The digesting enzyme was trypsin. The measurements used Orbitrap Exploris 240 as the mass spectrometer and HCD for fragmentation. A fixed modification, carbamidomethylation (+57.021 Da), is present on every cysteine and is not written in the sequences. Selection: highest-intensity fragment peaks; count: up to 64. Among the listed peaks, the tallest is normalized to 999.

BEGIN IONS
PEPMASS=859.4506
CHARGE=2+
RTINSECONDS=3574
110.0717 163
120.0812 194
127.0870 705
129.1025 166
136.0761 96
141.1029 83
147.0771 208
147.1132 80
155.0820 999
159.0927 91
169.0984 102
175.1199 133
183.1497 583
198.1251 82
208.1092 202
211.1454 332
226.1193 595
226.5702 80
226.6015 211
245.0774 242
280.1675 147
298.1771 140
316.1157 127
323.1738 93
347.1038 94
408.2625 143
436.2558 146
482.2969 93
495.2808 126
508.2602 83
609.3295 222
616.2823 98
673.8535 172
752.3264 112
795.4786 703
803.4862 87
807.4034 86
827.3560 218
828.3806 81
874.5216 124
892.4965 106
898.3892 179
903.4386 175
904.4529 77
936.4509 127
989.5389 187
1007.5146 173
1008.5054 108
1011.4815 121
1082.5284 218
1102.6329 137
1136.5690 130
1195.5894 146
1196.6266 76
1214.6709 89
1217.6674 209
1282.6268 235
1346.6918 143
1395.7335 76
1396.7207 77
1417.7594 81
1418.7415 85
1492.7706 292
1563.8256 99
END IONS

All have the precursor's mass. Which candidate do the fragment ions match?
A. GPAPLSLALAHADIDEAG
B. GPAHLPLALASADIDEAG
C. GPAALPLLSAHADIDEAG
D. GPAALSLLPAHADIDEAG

A; GPAPLSLALAHADIDEAG.

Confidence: 99%
Peak annotations: 110.0717 immonium H | 127.0870 a2 | 141.1029 int(PA-CO) | 147.0771 y2 | 155.0820 b2 | 169.0984 int(PA) | 183.1497 int(PL-CO) | 198.1251 a3 | 208.1092 b3-H2O | 211.1454 int(PL) | 226.1193 b3 | 245.0774 int(DE) | 280.1675 int(PLS-H2O) | 298.1771 int(PLS) | 316.1157 int(DEA) | 323.1738 b4 | 408.2625 a5 | 436.2558 b5 | 482.2969 int(PLSLA) | 827.3560 y8 | 898.3892 y9 | 1011.4815 y10 | 1082.5284 y11 | 1195.5894 y12 | 1196.6266 b13-H2O | 1214.6709 b13 | 1282.6268 y13 | 1395.7335 y14 | 1492.7706 y15 | 1563.8256 y16